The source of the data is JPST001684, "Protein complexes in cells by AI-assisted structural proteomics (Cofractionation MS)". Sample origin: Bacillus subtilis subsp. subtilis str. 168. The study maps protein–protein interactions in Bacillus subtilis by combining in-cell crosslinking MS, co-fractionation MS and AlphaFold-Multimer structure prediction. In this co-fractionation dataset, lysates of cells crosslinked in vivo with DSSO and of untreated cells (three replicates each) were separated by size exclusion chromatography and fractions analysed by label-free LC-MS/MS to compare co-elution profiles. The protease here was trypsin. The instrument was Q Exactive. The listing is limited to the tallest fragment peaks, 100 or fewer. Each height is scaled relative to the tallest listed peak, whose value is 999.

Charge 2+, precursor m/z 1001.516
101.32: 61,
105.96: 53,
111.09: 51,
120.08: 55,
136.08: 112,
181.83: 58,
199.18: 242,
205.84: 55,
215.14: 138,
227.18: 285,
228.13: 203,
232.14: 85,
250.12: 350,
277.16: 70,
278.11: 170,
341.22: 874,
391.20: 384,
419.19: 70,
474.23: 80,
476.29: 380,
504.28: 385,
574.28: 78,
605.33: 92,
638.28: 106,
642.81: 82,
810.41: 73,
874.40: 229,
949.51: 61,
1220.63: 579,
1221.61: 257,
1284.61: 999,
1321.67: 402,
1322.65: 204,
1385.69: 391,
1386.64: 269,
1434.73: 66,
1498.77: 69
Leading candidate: LLNYITPDVVHVM[Oxidation]MQGR
Certainty: 0.65
Not ruled out: LLNYITPDVVHVMM[Oxidation]QGR (confidence 0.35)
The doubt is over which residue is modified.
Species: Bacillus subtilis
Neutral mass: 2001.017 Da
Annotation (first sequence): 136.08 = imm Y, 199.18 = a2, 215.14 = internal IT, 227.18 = b2, 228.13 = internal LN, 232.14 = y2, 250.12 = internal NY-CO, 277.16 = internal YI, 278.11 = internal NY, 341.22 = b3, 391.20 = internal LNY, 476.29 = a4, 504.28 = b4, 574.28 = y5-CH4SO, 638.28 = y5, 642.81 = y11++, 810.41 = y7-CH4SO, 874.40 = y7, 1220.63 = y11-CH4SO, 1284.61 = y11, 1321.67 = y12-CH4SO, 1385.69 = y12, 1498.77 = y13